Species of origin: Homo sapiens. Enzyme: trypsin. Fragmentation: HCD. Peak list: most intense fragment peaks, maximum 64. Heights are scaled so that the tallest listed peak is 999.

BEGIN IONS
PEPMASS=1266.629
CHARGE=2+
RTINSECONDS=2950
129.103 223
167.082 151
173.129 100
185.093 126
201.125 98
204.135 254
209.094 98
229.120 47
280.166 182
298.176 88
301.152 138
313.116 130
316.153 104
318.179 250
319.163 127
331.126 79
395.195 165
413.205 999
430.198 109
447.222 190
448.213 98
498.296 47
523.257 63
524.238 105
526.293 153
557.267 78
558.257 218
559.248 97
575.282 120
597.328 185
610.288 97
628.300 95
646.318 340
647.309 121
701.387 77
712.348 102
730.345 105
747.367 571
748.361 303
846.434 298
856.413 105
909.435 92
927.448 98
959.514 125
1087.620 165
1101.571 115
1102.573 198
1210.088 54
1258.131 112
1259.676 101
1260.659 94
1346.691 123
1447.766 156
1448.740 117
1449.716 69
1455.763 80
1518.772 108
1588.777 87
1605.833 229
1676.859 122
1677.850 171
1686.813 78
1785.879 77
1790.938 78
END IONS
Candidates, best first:
1. DSQPSLDLASATSGDKIVTAQENGK: 0.99
Formula: C104H174N30O43; Calculated mass: 2531.2351 Da; Intensity explained: 78%; Cleavages seen: 17 of 24; Source protein: WD repeat-containing protein 44 (WDR44, Q5JSH3); Protein positions: 299-323; Organism: Homo sapiens; Order not shown by the fragments: D1-Q3, P4-L6, D7-L8, G14-D15, G24-K25
Peak labels:
ion	m/z
y1-18	129.103
int(PS-18)	167.082
int(SL-28)	173.129
int(PS)	185.093
int(SL)	201.125
y2	204.135
int(LD)	229.120
int(PSL-18)	280.166
int(PSL)	298.176
y3-17	301.152
b3-18	313.116
int(SLD)	316.153
y3	318.179
b3	331.126
int(PSLD)	413.205
y4-17	430.198
y4	447.222
int(PSLDL)	526.293
y5-18	557.267
y5-17	558.257
y5	575.282
int(PSLDLA)	597.328
b6-18	610.288
b6	628.300
y6	646.318
y7-17	730.345
y7	747.367
y8	846.434
b8	856.413
b9-18	909.435
b9	927.448
y9	959.514
y10	1087.620
y22^2+	1101.571
precursor-17^2+	1258.131
y12	1259.676
y13	1346.691
y14	1447.766
y15	1518.772
y16-17	1588.777
y16	1605.833
y17	1676.859
y17 M+1	1677.850
b17	1686.813
b18	1785.879